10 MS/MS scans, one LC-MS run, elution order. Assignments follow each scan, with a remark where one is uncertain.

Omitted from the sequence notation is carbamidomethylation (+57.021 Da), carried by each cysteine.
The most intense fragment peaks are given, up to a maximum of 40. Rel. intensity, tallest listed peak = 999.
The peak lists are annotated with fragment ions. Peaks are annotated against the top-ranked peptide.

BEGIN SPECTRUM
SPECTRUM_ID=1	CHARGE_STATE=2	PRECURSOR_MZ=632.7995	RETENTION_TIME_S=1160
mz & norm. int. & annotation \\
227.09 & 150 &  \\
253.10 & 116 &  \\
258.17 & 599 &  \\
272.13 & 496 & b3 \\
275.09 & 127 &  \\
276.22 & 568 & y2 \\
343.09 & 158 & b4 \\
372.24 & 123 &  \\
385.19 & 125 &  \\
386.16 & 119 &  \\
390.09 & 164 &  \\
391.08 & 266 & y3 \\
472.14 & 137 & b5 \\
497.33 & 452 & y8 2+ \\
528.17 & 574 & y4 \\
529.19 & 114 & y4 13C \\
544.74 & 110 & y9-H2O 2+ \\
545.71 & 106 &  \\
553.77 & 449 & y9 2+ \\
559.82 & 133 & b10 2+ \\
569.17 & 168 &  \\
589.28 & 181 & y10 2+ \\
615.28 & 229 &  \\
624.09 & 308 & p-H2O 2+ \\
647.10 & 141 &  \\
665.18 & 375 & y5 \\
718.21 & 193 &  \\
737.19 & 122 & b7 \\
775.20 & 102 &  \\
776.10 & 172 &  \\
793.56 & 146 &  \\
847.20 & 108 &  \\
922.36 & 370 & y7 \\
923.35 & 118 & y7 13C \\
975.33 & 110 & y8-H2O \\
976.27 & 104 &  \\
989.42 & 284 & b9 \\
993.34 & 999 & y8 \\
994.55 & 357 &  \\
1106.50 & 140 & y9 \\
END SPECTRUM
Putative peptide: SAIAEQHHDEK
P(correct): 99%
Runners-up: nothing close
PTMs: none; Calculated mass: 1263.5844 Da; Precursor mass error: +0.1 ppm; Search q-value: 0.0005; Source protein: Proline--tRNA ligase (proS, O31755); Neutral mass: 1263.584 Da; Cleavage: one end was not made by the enzyme

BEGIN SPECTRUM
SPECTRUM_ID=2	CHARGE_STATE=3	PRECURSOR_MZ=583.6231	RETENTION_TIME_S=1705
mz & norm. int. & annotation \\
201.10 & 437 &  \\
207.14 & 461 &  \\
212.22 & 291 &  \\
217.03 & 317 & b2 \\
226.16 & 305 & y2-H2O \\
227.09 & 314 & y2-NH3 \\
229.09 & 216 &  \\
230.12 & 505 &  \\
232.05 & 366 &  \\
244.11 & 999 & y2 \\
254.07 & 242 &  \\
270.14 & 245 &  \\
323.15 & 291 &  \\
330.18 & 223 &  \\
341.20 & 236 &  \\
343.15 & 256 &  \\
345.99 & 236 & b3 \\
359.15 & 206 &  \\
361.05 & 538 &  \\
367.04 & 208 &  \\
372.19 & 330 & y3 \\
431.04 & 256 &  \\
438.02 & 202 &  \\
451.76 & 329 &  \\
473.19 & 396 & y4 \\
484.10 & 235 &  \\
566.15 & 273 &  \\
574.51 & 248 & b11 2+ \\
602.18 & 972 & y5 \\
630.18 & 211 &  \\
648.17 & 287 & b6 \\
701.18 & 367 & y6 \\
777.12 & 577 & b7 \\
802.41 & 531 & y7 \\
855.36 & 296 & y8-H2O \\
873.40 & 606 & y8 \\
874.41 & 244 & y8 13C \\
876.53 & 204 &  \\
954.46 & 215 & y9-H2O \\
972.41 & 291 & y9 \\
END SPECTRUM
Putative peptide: FS(-h2o)EACAEVATVETKPK
P(correct): 50%
Runners-up: FSE(-h2o)ACAEVATVETKPK (confidence 25%); FSEACAE(-h2o)VATVETKPK (confidence 10%)
The doubt is over which residue is modified.
Source protein: Translation initiation factor IF-3 (infC, P55872); Neutral mass: 1747.847 Da

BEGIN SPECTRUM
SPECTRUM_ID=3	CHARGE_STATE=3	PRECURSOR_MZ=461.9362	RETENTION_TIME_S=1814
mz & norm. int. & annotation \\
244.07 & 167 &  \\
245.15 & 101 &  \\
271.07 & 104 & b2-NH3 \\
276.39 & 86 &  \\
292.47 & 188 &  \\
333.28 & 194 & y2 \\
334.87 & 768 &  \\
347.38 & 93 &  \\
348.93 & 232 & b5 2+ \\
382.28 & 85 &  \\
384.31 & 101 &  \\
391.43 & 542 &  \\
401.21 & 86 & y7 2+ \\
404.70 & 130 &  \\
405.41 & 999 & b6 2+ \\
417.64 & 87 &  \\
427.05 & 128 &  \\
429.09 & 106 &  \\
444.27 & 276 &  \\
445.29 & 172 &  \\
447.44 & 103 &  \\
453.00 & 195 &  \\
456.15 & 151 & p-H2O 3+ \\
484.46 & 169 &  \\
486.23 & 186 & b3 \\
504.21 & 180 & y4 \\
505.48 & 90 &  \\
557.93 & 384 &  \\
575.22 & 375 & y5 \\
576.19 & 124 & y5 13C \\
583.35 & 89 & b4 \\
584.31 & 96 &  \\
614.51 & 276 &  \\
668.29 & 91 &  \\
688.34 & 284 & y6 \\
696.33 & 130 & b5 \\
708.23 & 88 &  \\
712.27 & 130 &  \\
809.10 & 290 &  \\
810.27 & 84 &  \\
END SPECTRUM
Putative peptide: MRK(but)PIIAGNWK
P(correct): 85%
Runners-up: nothing close
PTMs: butyrylation on K3; Calculated mass: 1382.7857 Da; Precursor mass error: +0.8 ppm; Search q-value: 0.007; Source protein: Triosephosphate isomerase (tpiA, P27876); Neutral mass: 1382.787 Da

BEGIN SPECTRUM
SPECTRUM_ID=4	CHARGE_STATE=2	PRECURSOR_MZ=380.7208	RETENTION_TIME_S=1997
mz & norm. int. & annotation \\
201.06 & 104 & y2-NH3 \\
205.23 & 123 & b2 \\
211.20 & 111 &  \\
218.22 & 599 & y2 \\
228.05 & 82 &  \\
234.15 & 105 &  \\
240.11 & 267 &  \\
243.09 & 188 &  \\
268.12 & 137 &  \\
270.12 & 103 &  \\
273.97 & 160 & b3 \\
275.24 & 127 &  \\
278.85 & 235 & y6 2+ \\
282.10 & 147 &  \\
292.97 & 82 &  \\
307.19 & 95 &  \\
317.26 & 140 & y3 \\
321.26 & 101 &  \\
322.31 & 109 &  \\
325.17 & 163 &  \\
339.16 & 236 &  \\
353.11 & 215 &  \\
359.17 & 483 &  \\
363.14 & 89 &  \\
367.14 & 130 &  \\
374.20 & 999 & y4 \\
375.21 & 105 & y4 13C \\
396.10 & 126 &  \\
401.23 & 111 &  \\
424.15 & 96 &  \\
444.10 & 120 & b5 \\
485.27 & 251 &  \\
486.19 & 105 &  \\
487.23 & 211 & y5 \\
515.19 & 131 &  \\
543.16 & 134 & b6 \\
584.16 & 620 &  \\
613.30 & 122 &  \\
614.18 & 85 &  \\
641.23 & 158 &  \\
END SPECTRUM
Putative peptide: GFS(-h2o)LGVAK
P(correct): 90%
Runners-up: nothing close
PTMs: dehydration on S3; Calculated mass: 759.4279 Da; Precursor mass error: -1.2 ppm; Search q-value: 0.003; Source protein: Pyruvate dehydrogenase inhibitor (pdhI, Q45063); Neutral mass: 759.427 Da

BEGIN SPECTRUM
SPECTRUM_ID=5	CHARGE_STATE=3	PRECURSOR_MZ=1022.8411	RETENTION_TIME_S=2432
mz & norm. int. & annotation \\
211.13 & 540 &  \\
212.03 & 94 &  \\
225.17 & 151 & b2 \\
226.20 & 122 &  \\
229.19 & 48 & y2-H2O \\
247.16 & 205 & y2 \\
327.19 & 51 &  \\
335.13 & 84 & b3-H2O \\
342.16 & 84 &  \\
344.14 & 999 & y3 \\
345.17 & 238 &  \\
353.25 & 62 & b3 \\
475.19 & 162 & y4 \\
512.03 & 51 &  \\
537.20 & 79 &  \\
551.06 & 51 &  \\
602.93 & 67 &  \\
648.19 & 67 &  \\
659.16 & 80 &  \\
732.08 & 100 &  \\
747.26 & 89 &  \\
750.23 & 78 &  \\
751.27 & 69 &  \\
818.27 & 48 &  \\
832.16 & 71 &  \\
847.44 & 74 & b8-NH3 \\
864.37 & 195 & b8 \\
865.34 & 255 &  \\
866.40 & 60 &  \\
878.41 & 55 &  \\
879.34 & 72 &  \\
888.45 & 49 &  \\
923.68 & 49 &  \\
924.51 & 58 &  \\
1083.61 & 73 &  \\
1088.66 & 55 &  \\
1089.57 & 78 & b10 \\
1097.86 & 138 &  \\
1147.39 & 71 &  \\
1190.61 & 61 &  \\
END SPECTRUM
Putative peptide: HSKPTQANPQGGISNQEAPIHVSNVMPLD
P(correct): 90%
Runners-up: nothing close
PTMs: none; Calculated mass: 3065.4989 Da; Precursor mass error: +0.8 ppm; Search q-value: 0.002; Source protein: Large ribosomal subunit protein uL24 (rplX, P0CI78); Neutral mass: 3065.501 Da; Cleavage: one end was not made by the enzyme

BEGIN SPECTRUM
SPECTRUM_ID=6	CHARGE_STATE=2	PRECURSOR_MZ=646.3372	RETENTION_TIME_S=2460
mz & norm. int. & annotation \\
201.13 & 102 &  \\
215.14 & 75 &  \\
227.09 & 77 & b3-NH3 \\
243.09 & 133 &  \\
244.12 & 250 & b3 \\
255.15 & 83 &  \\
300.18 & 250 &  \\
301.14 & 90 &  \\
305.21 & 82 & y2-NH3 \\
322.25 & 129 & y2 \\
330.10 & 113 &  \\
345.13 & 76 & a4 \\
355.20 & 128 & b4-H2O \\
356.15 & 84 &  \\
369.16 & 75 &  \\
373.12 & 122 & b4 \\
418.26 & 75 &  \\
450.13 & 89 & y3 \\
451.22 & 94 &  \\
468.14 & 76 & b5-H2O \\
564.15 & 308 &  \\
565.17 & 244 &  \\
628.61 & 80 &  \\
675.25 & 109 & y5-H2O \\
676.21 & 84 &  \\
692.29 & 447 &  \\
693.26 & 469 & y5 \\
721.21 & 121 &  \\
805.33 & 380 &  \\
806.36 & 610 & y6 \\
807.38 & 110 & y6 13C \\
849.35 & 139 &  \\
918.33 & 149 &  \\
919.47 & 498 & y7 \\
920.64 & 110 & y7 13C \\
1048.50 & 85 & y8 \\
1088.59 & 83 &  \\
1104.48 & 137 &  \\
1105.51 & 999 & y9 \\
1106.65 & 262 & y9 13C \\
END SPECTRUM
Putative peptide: SVGELLQN(deam)QFR
P(correct): 50%
Runners-up: SVGELLQNQ(deam)FR (confidence 35%); SVGELLQ(deam)NQFR (confidence 15%)
The doubt is over which residue is modified.
Source protein: DNA-directed RNA polymerase subunit beta (rpoB, P37870); Neutral mass: 1290.660 Da

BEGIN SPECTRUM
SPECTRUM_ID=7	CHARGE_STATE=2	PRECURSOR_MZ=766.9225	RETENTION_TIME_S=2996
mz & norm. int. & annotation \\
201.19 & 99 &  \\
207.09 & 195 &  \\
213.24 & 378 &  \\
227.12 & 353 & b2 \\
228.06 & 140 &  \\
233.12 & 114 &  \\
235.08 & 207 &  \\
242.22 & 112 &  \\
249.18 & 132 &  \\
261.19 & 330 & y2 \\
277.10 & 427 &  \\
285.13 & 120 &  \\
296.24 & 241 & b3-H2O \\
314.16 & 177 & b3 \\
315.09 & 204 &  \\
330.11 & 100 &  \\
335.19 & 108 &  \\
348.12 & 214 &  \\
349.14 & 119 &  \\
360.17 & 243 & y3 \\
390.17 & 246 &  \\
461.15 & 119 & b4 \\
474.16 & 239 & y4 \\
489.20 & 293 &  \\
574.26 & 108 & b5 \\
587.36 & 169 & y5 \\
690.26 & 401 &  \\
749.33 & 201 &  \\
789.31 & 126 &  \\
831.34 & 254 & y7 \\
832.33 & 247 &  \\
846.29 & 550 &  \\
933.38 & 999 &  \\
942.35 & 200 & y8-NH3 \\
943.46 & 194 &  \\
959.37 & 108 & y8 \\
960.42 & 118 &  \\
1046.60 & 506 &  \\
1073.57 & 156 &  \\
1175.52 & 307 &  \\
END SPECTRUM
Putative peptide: LISFLQN(deam)ELNVNK
P(correct): 95%
Runners-up: nothing close
PTMs: deamidation on N7; Calculated mass: 1531.8246 Da; Precursor mass error: +3.8 ppm; Source protein: Isocitrate dehydrogenase [NADP] (icd, P39126); Neutral mass: 1531.830 Da

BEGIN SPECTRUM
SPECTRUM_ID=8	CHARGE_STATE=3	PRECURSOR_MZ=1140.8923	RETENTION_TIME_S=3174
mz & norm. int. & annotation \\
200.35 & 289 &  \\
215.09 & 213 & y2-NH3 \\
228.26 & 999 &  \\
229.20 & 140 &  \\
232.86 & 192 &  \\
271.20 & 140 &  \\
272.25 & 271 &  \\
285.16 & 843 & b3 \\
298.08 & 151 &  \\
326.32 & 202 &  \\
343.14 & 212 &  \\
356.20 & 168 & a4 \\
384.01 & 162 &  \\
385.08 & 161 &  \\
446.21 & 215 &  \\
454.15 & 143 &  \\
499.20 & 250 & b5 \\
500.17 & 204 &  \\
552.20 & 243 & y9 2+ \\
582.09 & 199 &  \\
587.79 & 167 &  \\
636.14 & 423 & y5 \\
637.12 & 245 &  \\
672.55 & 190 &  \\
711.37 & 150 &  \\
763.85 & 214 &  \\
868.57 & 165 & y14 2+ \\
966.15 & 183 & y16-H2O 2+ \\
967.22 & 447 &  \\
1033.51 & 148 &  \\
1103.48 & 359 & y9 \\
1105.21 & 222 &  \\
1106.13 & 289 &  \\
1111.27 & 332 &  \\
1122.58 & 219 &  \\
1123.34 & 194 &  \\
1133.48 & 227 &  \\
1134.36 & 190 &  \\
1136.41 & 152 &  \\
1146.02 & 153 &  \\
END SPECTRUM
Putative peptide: NLGVDVELDNSEWNVYIDKLHSQDYQIGR at M+1
P(correct): 85%
Runners-up: nothing close
PTMs: none; Calculated mass: 3418.6430 Da; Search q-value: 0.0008; Source protein: Oligopeptide-binding protein OppA (oppA, P24141); Neutral mass: 3419.655 Da (M+1 peak)

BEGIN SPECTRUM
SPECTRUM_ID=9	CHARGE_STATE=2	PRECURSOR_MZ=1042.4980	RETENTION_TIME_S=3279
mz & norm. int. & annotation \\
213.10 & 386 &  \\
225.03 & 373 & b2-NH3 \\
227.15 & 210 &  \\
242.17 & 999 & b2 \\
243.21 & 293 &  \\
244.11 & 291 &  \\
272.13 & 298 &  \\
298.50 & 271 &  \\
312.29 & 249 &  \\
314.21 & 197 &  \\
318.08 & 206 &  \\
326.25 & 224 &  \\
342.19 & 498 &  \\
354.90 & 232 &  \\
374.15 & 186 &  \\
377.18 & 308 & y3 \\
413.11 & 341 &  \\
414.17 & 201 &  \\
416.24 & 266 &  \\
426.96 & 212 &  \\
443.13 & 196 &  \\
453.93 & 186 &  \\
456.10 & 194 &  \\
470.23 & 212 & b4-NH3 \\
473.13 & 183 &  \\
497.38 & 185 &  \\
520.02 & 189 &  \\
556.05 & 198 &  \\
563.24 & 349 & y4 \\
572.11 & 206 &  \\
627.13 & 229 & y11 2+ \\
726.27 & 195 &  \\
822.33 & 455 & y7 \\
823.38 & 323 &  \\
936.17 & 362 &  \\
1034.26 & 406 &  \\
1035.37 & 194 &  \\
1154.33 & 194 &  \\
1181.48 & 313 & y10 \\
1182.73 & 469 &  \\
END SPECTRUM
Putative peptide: LQMNSDAAAFVLSGDWTEK at M+1
P(correct): 90%
Runners-up: nothing close
PTMs: none; Calculated mass: 2081.9728 Da; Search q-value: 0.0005; Source protein: Plipastatin synthase subunit A (ppsA, P39845); Neutral mass: 2082.981 Da (M+1 peak)

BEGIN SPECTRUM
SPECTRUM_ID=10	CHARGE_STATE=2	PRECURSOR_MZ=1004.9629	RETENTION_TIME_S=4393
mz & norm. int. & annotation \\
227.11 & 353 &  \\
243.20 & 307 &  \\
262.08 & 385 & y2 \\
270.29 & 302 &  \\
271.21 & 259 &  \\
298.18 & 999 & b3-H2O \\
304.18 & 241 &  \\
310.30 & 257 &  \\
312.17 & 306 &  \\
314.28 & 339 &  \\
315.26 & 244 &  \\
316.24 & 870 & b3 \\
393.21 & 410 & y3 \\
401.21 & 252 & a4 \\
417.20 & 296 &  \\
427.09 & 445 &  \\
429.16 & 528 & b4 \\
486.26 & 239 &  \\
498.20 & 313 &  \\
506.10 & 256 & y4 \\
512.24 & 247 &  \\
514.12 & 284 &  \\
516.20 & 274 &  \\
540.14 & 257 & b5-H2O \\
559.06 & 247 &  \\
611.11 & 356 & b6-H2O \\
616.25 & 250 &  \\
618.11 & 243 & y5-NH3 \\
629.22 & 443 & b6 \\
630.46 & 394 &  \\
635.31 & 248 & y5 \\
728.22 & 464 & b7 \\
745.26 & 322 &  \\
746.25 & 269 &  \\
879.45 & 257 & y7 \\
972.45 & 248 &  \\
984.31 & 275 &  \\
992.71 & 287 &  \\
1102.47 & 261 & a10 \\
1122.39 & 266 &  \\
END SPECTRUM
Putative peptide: N(deam)SLIEAVCELDEELMDK
P(correct): 99%
Runners-up: nothing close
PTMs: deamidation on N1; Calculated mass: 2007.9017 Da; Precursor mass error: +4.8 ppm; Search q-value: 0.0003; Source protein: Elongation factor G (fusA, P80868); Neutral mass: 2007.911 Da

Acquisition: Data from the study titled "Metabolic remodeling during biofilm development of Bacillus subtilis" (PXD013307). Species: Bacillus subtilis subsp. subtilis NCIB 3610 = ATCC 6051 = DSM 10. Sample details: strain: NCIB 3610; material: pellicle biofilm cells; time: 32 h. Digestion: trypsin. Frag. method: HCD. Fragment tolerance: 0.5 m/z.